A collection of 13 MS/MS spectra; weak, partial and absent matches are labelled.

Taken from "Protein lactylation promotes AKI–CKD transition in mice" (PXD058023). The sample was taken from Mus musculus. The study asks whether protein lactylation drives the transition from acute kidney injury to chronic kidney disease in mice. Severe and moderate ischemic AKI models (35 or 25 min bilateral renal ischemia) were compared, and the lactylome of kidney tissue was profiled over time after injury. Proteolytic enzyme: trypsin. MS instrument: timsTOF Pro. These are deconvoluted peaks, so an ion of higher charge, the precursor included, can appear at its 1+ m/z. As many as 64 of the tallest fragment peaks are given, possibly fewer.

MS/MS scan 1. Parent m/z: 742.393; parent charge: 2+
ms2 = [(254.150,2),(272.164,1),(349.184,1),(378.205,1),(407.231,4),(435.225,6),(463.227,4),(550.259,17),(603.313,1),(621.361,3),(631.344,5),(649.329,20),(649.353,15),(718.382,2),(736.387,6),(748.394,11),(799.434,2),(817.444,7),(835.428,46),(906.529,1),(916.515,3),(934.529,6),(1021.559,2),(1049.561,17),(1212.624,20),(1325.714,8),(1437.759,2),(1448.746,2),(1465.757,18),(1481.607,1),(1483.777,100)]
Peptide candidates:
1. ASLYK[+86.0368]SVVSNSSR (probable, 90%)
Calculated monoisotopic mass: 1482.7678 Da
Bonds covered: 9 of 12
Observed mass: 1482.771 Da
Explained peaks: 349.18 is y3, 463.23 is y4, 550.26 is y5, 649.33 is y6, 748.39 is y7, 835.43 is y8, 1049.56 is y9, 1212.62 is y10, 1325.71 is y11, 272.16 is b3, 435.23 is b4, 649.35 is b5, 736.39 is b6, 934.53 is b8, 1021.56 is b9, 254.15 is b3-H2O, 631.34 is b5-H2O, 718.38 is b6-H2O, 817.44 is b7-H2O, 916.52 is b8-H2O, 603.31 is b11-NH3++, 407.23 is a4, 621.36 is a5, 906.53 is a8, 1483.78 is prec, 378.21 is YK[+86.0368] internal

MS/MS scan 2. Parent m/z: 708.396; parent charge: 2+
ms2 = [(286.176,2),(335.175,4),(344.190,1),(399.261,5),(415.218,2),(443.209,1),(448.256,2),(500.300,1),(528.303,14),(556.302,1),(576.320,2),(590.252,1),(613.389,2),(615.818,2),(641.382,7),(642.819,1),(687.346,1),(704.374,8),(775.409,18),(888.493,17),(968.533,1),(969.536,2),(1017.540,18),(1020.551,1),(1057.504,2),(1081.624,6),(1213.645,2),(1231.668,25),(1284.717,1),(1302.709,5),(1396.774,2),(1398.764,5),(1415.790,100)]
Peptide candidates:
1. LAK[+86.0368]EIAQQLGMK (probable, 90%)
Calculated monoisotopic mass: 1414.7854 Da
Bonds covered: 9 of 11
Observed mass: 1414.777 Da
Explained peaks: 335.18 is y3, 448.26 is y4, 576.32 is y5, 704.37 is y6, 775.41 is y7, 888.49 is y8, 1017.54 is y9, 1231.67 is y10, 1302.71 is y11, 399.26 is b3, 528.30 is b4, 641.38 is b5, 968.53 is b8, 1081.62 is b9, 687.35 is y6-NH3, 1213.65 is y10-H2O, 1284.72 is y11-H2O, 613.39 is a5, 1415.79 is prec, 286.18 is AK[+86.0368] internal, 415.22 is AK[+86.0368]E internal

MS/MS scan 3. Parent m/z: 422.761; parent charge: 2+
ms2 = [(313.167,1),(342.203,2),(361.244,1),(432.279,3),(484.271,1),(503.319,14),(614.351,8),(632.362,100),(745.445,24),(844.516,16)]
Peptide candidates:
1. VIEAAK[+86.0368]K (probable, 85%)
2. VIEAAKK[+86.0368] (unlikely, 5%)
The site of the modification is ambiguous.
Calculated monoisotopic mass: 843.5066 Da
Bonds covered: 5 of 6
Observed mass: 843.507 Da
Explained peaks for the first candidate: 361.24 is y2, 432.28 is y3, 503.32 is y4, 632.36 is y5, 745.45 is y6, 342.20 is b3, 484.27 is b5, 614.35 is y5-H2O, 844.52 is prec

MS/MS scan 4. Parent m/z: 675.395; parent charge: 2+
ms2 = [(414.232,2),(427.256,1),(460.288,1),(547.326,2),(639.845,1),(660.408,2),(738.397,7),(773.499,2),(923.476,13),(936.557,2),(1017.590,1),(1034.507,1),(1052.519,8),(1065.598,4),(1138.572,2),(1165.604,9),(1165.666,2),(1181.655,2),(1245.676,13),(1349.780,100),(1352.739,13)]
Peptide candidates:
1. GKVEYLLK[+86.0368]WK (possible, 40%)
2. none of these (possible, 60%)
Observed mass: 1348.775 Da
Explained peaks: 547.33 is y3, 660.41 is y4, 773.50 is y5, 936.56 is y6, 1065.60 is y7, 414.23 is b4, 1017.59 is b8, 1349.78 is prec

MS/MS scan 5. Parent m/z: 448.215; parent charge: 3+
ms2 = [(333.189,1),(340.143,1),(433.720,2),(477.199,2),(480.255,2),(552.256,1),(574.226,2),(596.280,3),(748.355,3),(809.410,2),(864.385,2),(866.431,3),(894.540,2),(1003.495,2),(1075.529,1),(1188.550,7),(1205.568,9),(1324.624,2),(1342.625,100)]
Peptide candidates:
1. HMAHGK[+86.0368]DFASR (probable, 90%)
Calculated monoisotopic mass: 1341.6248 Da
Bonds covered: 7 of 10
Observed mass: 1341.623 Da
Termini: one end was not made by the enzyme
Explained peaks: 333.19 is y3, 480.26 is y4, 809.41 is y6, 866.43 is y7, 433.72 is y7++, 1003.50 is y8, 1205.57 is y10, 340.14 is b3, 477.20 is b4, 748.36 is b6, 1188.55 is y10-NH3, 1342.63 is prec

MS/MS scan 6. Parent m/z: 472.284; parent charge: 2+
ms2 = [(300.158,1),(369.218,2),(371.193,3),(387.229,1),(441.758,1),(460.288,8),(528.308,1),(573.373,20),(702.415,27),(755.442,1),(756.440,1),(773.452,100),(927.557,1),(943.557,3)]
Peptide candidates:
1. AVAELK[+86.0368]AR (probable, 90%)
Calculated monoisotopic mass: 942.5498 Da
Bonds covered: 4 of 7
Observed mass: 942.553 Da
Explained peaks: 460.29 is y3, 573.37 is y4, 702.42 is y5, 773.45 is y6, 387.23 is y6++, 371.19 is b4, 755.44 is y6-H2O, 943.56 is prec, 300.16 is VAE internal

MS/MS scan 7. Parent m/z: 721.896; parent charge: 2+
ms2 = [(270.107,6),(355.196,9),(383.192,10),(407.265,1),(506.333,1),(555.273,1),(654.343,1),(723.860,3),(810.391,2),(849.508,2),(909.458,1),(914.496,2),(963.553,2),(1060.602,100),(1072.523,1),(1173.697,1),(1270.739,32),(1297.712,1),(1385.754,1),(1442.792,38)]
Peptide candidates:
1. GDPIPNEK[+86.0368]VFIK (probable, 90%)
Calculated monoisotopic mass: 1441.7817 Da
Bonds covered: 8 of 11
Observed mass: 1441.777 Da
Explained peaks: 407.27 is y3, 506.33 is y4, 849.51 is y6, 963.55 is y7, 1060.60 is y8, 1173.70 is y9, 1270.74 is y10, 1385.75 is y11, 270.11 is b3, 383.19 is b4, 355.20 is a4, 1442.79 is prec, 555.27 is PNEK[+86.0368] internal, 654.34 is PNEK[+86.0368]V internal

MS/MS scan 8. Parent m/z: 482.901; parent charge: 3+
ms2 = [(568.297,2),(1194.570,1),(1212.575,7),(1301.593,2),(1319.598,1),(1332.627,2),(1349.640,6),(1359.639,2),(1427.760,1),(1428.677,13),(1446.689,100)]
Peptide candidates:
1. PHWDEK[+86.0368]FHHK (possible, 40%)
2. none of these (possible, 60%)
Observed mass: 1445.681 Da
Explained peaks: 568.30 is y4, 1212.58 is y8, 1349.64 is y9, 1194.57 is y8-H2O, 1332.63 is y9-NH3, 1446.69 is prec

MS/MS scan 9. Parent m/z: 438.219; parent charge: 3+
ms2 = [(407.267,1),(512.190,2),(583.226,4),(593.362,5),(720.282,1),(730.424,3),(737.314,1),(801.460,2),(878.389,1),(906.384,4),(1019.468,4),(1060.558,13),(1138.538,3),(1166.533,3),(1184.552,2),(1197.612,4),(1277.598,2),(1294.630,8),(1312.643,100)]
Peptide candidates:
1. DHC[+57.0215]VAHK[+58.0055]LFK (likely, 75%)
2. none of these (unlikely, 25%)
Observed mass: 1311.635 Da
Explained peaks: 407.27 is y3, 593.36 is y4, 730.42 is y5, 801.46 is y6, 1060.56 is y8, 1197.61 is y9, 512.19 is b4, 583.23 is b5, 720.28 is b6, 906.38 is b7, 1019.47 is b8, 1166.53 is b9, 878.39 is a7, 1138.54 is a9, 1312.64 is prec

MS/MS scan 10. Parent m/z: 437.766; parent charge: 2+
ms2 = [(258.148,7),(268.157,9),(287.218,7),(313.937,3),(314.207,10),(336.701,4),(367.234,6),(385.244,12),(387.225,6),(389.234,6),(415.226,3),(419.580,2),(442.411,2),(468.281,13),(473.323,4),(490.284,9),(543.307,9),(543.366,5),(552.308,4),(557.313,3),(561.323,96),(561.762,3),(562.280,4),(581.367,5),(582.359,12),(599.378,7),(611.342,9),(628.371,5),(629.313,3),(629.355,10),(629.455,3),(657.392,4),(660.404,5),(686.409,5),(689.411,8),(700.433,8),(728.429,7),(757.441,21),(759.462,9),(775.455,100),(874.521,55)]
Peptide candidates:
1. VK[+86.0368]ATLEK (probable, 85%)
2. none of these (unlikely, 15%)
Calculated monoisotopic mass: 873.5171 Da
Bonds covered: 6 of 6
Observed mass: 873.517 Da
Explained peaks: 389.23 is y3, 490.28 is y4, 561.32 is y5, 775.46 is y6, 314.21 is b2, 385.24 is b3, 599.38 is b5, 728.43 is b6, 258.15 is y2-H2O, 543.31 is y5-H2O, 757.44 is y6-H2O, 367.23 is b3-H2O, 468.28 is b4-H2O, 581.37 is b5-H2O, 874.52 is prec, 387.23 is K[+86.0368]AT internal

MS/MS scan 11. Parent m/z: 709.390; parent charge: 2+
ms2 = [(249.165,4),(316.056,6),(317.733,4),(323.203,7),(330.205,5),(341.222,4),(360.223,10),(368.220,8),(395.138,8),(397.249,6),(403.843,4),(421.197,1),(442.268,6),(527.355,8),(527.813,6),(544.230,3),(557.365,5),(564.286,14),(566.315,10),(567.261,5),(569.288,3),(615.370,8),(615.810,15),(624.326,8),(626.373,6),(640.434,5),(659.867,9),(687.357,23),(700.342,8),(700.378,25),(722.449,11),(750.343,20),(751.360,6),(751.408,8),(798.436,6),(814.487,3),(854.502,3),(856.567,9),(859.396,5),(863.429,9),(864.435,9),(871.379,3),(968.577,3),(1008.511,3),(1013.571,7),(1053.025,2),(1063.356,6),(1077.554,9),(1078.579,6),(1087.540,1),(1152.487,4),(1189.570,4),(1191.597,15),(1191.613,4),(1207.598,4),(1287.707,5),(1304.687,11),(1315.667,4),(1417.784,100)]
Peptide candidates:
1. LLNK[+86.0368]LADLM[+15.9949]ER (probable, 90%)
Calculated monoisotopic mass: 1416.7647 Da
Bonds covered: 6 of 10
Observed mass: 1416.765 Da
Explained peaks: 564.29 is y4, 750.34 is y6, 863.43 is y7, 1077.55 is y8, 1191.60 is y9, 1304.69 is y10, 341.22 is b3, 854.50 is b7, 323.20 is b3-H2O, 722.45 is b6-NH3, 700.38 is prec-H2O++, 442.27 is LNK[+86.0368] internal, 864.44 is y7 13C

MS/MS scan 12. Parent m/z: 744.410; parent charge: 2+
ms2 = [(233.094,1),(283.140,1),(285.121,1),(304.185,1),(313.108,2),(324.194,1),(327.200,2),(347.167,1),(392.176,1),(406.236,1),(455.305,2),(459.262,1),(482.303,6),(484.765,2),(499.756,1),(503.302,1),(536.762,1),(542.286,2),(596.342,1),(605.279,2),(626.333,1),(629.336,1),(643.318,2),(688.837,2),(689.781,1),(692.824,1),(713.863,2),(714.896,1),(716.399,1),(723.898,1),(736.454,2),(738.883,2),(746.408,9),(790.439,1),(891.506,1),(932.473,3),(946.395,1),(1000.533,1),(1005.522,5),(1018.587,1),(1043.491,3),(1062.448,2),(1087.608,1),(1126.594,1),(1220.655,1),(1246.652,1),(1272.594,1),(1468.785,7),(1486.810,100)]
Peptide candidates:
1. GPLK[+86.0368]NTSDVISAAK selected as M+1 (possible, 40%)
2. none of these (possible, 60%)
Observed mass: 1486.805 Da (M+1 peak)
Explained peaks: 790.44 is y8, 1005.52 is y10, 482.30 is b4, 596.34 is b5, 499.76 is b9++, 626.33 is b12-H2O++, 1486.81 is prec

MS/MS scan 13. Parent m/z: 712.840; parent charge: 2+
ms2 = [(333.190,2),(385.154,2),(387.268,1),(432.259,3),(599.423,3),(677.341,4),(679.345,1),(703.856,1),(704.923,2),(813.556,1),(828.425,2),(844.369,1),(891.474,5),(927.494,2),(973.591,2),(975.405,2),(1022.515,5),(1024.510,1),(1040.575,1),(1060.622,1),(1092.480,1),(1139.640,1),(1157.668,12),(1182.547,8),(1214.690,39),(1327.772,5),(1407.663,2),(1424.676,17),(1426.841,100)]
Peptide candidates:
1. ELC[+57.0215]MK[+86.0368]NMVWK (possible, 40%)
2. none of these (possible, 60%)
Observed mass: 1423.665 Da
Explained peaks: 333.19 is y2, 432.26 is y3, 677.34 is y5, 891.47 is y6, 1022.52 is y7, 1182.55 is y8, 1092.48 is b8, 385.15 is b3-H2O, 844.37 is b6-H2O, 975.41 is b7-H2O, 1424.68 is prec